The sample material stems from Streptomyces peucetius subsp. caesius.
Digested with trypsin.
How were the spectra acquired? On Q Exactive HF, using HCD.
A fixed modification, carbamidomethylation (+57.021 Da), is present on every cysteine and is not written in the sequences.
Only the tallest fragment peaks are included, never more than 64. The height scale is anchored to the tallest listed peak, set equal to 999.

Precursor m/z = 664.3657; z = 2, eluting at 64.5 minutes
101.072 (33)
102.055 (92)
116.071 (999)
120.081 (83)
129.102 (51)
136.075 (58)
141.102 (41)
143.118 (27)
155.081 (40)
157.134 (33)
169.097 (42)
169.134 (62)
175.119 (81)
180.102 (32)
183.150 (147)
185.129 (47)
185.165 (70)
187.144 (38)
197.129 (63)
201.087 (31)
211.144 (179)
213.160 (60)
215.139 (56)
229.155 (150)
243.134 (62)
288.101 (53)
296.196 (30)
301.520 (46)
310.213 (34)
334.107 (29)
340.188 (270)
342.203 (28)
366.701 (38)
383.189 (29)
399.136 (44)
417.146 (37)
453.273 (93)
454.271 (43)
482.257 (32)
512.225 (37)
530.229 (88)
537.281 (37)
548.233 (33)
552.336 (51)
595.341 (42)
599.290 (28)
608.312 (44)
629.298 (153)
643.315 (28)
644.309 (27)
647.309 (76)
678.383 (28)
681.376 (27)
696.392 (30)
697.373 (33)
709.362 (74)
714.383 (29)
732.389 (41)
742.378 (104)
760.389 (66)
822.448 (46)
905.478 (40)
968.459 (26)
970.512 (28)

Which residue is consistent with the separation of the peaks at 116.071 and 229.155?
Peak-to-peak difference 113.084; matches leucine or isoleucine (L/I), residue mass 113.084.

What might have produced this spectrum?
VLEGM[Oxidation]TIPLELP [high, 99%]

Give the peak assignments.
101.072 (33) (n/a)
102.055 (92) (immonium E)
116.071 (999) (y1)
120.081 (83) (n/a)
129.102 (51) (n/a)
136.075 (58) (n/a)
141.102 (41) (n/a)
143.118 (27) (n/a)
155.081 (40) (n/a)
157.134 (33) (n/a)
169.097 (42) (n/a)
169.134 (62) (n/a)
175.119 (81) (n/a)
180.102 (32) (n/a)
183.150 (147) (n/a)
185.129 (47) (n/a)
185.165 (70) (a2)
187.144 (38) (int(TI-CO))
197.129 (63) (int(TI-H2O))
201.087 (31) (n/a)
211.144 (179) (y2-H2O)
213.160 (60) (b2)
215.139 (56) (int(TI))
229.155 (150) (y2)
243.134 (62) (int(LE))
288.101 (53) (n/a)
296.196 (30) (n/a)
301.520 (46) (n/a)
310.213 (34) (n/a)
334.107 (29) (int(EGM[Oxidation]))
340.188 (270) (y3-H2O)
342.203 (28) (b3)
366.701 (38) (n/a)
383.189 (29) (n/a)
399.136 (44) (n/a)
417.146 (37) (n/a)
453.273 (93) (y4-H2O)
454.271 (43) (n/a)
482.257 (32) (n/a)
512.225 (37) (n/a)
530.229 (88) (n/a)
537.281 (37) (n/a)
548.233 (33) (n/a)
552.336 (51) (n/a)
595.341 (42) (n/a)
599.290 (28) (n/a)
608.312 (44) (n/a)
629.298 (153) (b6-H2O)
643.315 (28) (n/a)
644.309 (27) (n/a)
647.309 (76) (b6)
678.383 (28) (n/a)
681.376 (27) (n/a)
696.392 (30) (b7-CH4SO)
697.373 (33) (n/a)
709.362 (74) (n/a)
714.383 (29) (n/a)
732.389 (41) (n/a)
742.378 (104) (b7-H2O)
760.389 (66) (b7)
822.448 (46) (n/a)
905.478 (40) (n/a)
968.459 (26) (n/a)
970.512 (28) (n/a)

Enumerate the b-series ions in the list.
b2, b3, b6 and b7.

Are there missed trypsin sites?
None present.

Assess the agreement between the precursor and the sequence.
The computed m/z is 664.3625; the error is therefore +4.8 ppm.

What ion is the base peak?
m/z 116.071 is y1: the last residue (P), charge 1+.